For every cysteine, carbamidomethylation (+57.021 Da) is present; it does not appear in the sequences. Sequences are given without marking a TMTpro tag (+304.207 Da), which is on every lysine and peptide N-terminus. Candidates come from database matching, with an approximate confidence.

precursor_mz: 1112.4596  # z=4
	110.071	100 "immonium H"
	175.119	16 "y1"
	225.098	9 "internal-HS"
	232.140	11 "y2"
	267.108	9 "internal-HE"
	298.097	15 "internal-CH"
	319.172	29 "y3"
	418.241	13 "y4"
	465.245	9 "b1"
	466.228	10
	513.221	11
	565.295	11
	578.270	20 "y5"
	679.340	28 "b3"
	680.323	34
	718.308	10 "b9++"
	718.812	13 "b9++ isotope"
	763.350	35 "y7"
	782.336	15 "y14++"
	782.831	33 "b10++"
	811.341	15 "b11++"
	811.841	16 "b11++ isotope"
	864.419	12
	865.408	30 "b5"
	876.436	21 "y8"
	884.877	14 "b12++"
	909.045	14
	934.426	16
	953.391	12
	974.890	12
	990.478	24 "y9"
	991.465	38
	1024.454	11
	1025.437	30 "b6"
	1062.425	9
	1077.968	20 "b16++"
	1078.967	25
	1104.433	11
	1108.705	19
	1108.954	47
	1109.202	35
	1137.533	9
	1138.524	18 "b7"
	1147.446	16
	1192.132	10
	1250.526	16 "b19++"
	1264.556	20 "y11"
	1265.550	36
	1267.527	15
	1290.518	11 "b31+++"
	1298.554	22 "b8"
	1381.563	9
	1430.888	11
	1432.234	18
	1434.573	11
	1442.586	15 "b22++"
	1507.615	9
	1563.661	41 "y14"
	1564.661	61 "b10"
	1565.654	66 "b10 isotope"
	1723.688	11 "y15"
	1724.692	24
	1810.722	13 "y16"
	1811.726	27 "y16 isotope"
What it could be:
#1 CVDGQ[+0.9840]CICHEGFTGLDCGQHSCPSDCNNLGQCVSGR | 60%

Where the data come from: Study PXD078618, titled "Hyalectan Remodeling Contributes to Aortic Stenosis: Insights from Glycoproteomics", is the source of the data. The sample was obtained from Homo sapiens. Sample details: material: aortic valve leaflet; extract: guanidine HCl extract, glycopeptide enriched (HILIC-Z); multiplexed groups: control valve, noncalcified and calcified regions of diseased valve, pooled reference. Proteins were cut into peptides with trypsin. Peptides were fragmented with HCD and the spectra were recorded on Orbitrap Ascend.